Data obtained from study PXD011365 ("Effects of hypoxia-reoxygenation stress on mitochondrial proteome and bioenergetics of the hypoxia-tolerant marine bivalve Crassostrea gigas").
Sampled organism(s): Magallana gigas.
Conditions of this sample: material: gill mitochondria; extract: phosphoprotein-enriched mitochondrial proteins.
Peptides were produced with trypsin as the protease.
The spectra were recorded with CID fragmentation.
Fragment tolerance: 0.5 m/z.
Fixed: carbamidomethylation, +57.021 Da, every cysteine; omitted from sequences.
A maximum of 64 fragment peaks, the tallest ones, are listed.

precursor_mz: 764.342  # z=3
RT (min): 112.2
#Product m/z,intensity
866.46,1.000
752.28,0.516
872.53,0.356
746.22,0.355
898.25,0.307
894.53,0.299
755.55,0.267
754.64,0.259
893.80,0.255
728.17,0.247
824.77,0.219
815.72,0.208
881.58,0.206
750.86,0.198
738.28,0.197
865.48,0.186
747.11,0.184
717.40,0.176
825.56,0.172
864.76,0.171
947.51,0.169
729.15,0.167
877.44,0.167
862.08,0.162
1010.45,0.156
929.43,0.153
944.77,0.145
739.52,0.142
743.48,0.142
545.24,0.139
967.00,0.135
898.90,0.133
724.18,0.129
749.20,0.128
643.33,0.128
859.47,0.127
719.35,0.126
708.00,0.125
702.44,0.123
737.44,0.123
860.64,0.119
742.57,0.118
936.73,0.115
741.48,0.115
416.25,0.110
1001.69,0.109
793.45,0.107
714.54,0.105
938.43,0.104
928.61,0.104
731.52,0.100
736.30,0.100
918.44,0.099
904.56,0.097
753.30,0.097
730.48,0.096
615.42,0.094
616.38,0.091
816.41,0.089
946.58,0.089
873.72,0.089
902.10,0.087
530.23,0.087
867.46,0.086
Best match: GEDDIISDGDNALVCTAEGSPR - 99%
Mods: only the fixed ones; Theoretical neutral mass: 2290.0019 Da; Cleavages seen: 9 of 21; Protein match: ATP-dependent (S)-NAD(P)H-hydrate dehydratase (A0A8W8LG65)
Peak assignments:
- y4, 416.25
- b5, 530.23
- y5, 545.24
- b6, 643.33
- b14++, 708.00
- y7, 717.40
- y14++, 724.18
- y16++, 824.77
- y17-H2O++, 872.53
- y8, 877.44
- y17++, 881.58
- b18++ or y18++, 938.43
- b19++, 967.00
- b20++, 1010.45